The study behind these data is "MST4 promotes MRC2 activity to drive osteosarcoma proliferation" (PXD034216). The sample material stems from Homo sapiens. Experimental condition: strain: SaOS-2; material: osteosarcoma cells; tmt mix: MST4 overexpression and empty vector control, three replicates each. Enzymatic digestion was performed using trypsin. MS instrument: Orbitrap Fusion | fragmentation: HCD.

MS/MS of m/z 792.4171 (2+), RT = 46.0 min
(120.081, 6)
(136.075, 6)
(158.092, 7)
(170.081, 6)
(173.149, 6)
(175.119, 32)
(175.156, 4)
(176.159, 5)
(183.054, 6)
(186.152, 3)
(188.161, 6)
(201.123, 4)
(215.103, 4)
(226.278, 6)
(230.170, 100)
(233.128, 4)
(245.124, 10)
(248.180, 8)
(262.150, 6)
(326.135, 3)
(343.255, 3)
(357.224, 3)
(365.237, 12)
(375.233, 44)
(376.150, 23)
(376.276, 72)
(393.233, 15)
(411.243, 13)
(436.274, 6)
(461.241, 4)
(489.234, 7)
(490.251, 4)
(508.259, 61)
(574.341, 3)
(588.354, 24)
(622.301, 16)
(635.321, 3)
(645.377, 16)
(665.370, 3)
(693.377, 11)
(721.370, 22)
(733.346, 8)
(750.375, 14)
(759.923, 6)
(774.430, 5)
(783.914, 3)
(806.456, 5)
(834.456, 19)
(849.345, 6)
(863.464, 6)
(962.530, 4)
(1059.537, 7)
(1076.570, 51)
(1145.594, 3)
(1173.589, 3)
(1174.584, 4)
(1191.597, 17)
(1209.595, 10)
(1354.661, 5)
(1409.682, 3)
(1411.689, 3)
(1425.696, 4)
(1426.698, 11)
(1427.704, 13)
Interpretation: (+229.16)-YN(+0.98)NVLPYDISR
How sure: high
Calculated monoisotopic mass: 1582.8194 Da | Precursor mass error: +0.1 ppm | Matched intensity: 66% | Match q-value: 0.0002 | Order not shown by the fragments: P6-D8
Fragment annotation: Y immonium (136.075) | y1-NH3 (158.092) | y1 (175.119) | int. IS (201.123) | intact tag (230.170) | y2-NH3 (245.124) | y2 (262.150) | y3-H2O (357.224) | a1 (365.237) | y3 (375.233) | int. PYD (376.150) | b1 (393.233) | int. LPYD (489.234) | b2-H2O (490.251) | b2 (508.259) | b3 (622.301) | a4 (693.377) | b4 (721.370) | y6-NH3 (733.346) | y6 (750.375) | a5 (806.456) | b5 (834.456) | y7 (863.464) | y8 (962.530) | y9-NH3 (1059.537) | y9 (1076.570) | y10-H2O (1173.589) | y10-H2O 13C (1174.584) | y10 (1191.597) | b8 (1209.595)